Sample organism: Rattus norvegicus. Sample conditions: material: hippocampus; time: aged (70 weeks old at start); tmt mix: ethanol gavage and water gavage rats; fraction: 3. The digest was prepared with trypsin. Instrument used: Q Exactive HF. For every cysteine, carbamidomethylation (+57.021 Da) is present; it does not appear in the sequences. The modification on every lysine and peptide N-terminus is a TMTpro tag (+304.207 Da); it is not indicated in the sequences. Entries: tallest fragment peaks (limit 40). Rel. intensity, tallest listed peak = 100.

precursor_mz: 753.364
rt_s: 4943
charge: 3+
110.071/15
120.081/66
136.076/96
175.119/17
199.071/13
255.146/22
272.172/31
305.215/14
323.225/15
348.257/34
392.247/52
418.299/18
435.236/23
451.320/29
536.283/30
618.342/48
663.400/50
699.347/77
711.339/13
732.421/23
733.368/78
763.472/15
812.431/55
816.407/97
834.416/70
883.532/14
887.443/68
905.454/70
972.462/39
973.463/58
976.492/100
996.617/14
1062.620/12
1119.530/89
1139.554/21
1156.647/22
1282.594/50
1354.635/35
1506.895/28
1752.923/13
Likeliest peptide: SPEDTAAYFCIYTYPR [0.99]
Molecular formula: C97[13C]7H149N21[15N]2O31S | Calculated mass: 2257.0686 Da | Share of listed intensity explained: 74% | Bonds covered: 14 of 15 | Protein match: sphingosine kinase (Sphk2, A6JB73) | Species: Rattus norvegicus | Residues the ladder does not order: P2-E3
Assignments: 120.081 = Imm-F; 136.076 = Imm-Y; 175.119 = y1; 255.146 = y2-NH3; 272.172 = y2; 305.215 = tag ion; 392.247 = b1; 435.236 = y3; 536.283 = y4; 618.342 = b3; 699.347 = y5; 733.368 = b4; 812.431 = y6; 816.407 = b5-H2O; 834.416 = b5; 887.443 = b6-H2O; 905.454 = b6; 972.462 = y7; 976.492 = b7; 1119.530 = y8; 1139.554 = b8; 1282.594 = y9